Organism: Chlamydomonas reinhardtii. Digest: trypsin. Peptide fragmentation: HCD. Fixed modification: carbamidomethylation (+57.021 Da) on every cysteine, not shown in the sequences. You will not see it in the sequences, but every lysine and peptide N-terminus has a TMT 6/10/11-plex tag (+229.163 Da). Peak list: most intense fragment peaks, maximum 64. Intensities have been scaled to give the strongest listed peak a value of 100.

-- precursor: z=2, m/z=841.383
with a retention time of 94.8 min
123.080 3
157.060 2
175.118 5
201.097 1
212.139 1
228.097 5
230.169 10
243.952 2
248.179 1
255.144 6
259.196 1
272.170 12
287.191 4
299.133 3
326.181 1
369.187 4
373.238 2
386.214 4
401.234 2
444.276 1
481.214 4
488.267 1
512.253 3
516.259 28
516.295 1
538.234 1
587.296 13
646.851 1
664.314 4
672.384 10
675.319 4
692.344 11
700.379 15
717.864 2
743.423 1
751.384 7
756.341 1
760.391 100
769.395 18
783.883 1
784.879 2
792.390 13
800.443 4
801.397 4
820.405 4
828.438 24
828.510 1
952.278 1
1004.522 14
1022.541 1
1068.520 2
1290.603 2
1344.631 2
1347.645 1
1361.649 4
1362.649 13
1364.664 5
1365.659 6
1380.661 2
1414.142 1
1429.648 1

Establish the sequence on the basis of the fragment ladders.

Precursor at m/z 841.383 and 2+, hence neutral mass 1680.751 Da.

The y series goes from the C-terminus, and its starting value is water plus a proton (19.018):
y1 175.118: +156.100 = R
y2 272.170: +97.052 = P
y3 386.214: +114.044 = N
Remaining mass between the last y ion and MH+: 1295.54 = a gap (residues unknown)

b-ion ladder, read starting at the N-terminus, from a single proton (1.007):
b1 287.191: +286.184 = G with the terminal +229.16
b2 401.234: +114.043 = N
b3 516.259: +115.025 = D
b4 587.296: +71.037 = A
b5 700.379: +113.083 = L/I
b6 828.438: +128.059 = Q

Given the precursor mass, the b ion at 828.438 and the y ion at 386.214 break bonds that are 468.11 apart: a gap (residues unknown)

Reading, N- to C-terminus: GNDALQ{468.11}NPR (unresolved stretches are given as masses). Each L may be isoleucine.

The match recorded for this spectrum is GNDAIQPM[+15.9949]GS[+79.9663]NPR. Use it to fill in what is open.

- PM[+15.9949]GS[+79.9663]: calculated 468.108, observed 468.11
Calculated mass 1680.749 Da; observed 1680.751 Da.

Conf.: 99%
Annotation:
175.118	y1
230.169	whole tag
255.144	y2-NH3
259.196	a1
272.170	y2
287.191	b1
369.187	y3-NH3
373.238	a2
386.214	y3
401.234	b2
488.267	a3
512.253	y5-H3PO4
516.259	b3
587.296	b4
672.384	a5
700.379	b5
756.341	y7-H3PO4
792.390	p-H3PO4++
800.443	a6
828.438	b6
1068.520	y10-H3PO4